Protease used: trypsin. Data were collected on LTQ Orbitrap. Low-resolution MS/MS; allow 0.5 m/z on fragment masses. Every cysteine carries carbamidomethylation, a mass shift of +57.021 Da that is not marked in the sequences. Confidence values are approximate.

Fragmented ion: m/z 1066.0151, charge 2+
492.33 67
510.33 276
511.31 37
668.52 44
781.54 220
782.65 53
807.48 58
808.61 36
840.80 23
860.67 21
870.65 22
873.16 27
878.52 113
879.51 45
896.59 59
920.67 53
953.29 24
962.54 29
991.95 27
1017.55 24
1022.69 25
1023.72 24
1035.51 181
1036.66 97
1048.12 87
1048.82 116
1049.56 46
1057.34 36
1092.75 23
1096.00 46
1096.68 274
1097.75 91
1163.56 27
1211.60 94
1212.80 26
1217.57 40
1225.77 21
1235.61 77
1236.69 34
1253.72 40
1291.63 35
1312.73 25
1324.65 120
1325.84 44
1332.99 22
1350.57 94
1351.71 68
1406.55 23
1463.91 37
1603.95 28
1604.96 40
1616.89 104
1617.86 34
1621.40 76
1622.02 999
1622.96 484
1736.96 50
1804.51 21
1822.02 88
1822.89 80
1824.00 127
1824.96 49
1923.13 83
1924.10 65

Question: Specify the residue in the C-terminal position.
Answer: R = arginine.

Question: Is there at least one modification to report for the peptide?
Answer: Modified: yes (a heavy SILAC label on R19).

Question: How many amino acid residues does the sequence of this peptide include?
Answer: A total of 19 residues.

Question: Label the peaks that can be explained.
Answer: y5 (668.52) | y6 (781.54) | y7 (896.59) | y9 (1096.68) | y10 (1211.60) | y11 (1324.65) | y14 (1622.02) | y15 (1736.96) | y16 (1824.00) | y17 (1923.13) | b5 (510.33) | b8 (807.48) | b9 (920.67) | b10 (1035.51) | b12 (1235.61) | b13 (1350.57) | b14 (1463.91) | b17 (1822.02) | y7-H2O (878.52) | y14-H2O (1603.95) | y14-NH3 (1604.96) | b5-H2O (492.33) | b10-H2O (1017.55) | p-H2O++ (1057.34) | b5 13C (511.31) | y6 13C (782.65) | b8 13C (808.61) | b10 13C (1036.66) | y9 13C (1097.75) | y10 13C (1212.80) | b12 13C (1236.69) | y11 13C (1325.84) | b13 13C (1351.71) | y14 13C (1622.96) | b17 13C (1822.89) | y16 13C (1824.96) | y17 13C (1924.10)

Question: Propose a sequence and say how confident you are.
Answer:
* HAVSDPSILDSLDLNEDER[+6.0201] (prob. 99%)